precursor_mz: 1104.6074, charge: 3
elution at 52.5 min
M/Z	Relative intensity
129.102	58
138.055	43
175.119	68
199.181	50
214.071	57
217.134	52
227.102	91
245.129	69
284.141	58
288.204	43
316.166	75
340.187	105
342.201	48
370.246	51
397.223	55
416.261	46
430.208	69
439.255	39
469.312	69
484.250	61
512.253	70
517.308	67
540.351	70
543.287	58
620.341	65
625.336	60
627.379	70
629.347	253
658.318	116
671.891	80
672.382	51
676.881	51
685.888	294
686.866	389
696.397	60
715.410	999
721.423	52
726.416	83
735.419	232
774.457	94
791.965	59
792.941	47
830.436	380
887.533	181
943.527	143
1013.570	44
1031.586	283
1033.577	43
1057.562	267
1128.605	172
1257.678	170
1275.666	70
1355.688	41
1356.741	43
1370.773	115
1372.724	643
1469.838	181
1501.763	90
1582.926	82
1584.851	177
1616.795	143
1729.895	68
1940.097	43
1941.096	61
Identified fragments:
- y1 +R, 175.119
- y2 +I, 288.204
- y3 +Q, 416.261
- y4 +T, 517.308
- y6 +PT, 715.410
- y7 +D, 830.436
- y8 +L, 943.527
- y9 +N, 1057.562
- y10 +A, 1128.605
- y11 +F, 1275.666
- y12 +P, 1372.724
- y12^2, 686.866
- y13 +E, 1501.763
- y14 +D, 1616.795
- y15 +L, 1729.895
- b4, 370.246
- b5 +V, 469.312
- b6 +A, 540.351
- b7 +S, 627.379
- b8 +F, 774.457
- b9 +I, 887.533
- b11 +GS, 1031.586
- b13 +PE, 1257.678
- b13^2, 629.347
- b14 +L, 1370.773
- b14^2, 685.888
- b15 +V, 1469.838
- b15^2, 735.419
- b16 +I, 1582.926
- b16^2, 791.965
- b19 +LDE, 1940.097
- y12-17, 1355.688
- b11-18, 1013.570
- b13-18^2, 620.341
- b14-18^2, 676.881
- b15-18^2, 726.416
- int. PF-28, 217.134
- int. PE, 227.102
- int. PF, 245.129
- int. PFA, 316.166
- int. PEL, 340.187
- int. ELV, 342.201
- int. PFAN, 430.208
- int. PELV, 439.255
- int. PFANLD, 658.318
- b19 isotope, 1941.096
First choice: KAGIVASFIGSPELVILDEPFANLDPTTQIR 0.99
Modifications: none
Formula: C151H243N37O46
Error: +5.8 ppm
Explained intensity: 86%
Protein match: ABC transporter related protein (Celly_1383, F0RHU6)
Protein positions: 140-170

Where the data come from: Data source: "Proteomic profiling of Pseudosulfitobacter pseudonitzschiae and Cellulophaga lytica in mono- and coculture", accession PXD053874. The study covers Cellulophaga lytica and Pseudosulfitobacter pseudonitzschiae. The sample: material: cells from agar colonies; medium: RMAR agar (1.2% agar). Proteins were proteolysed with trypsin. Measured on Orbitrap Exploris 480 (HCD).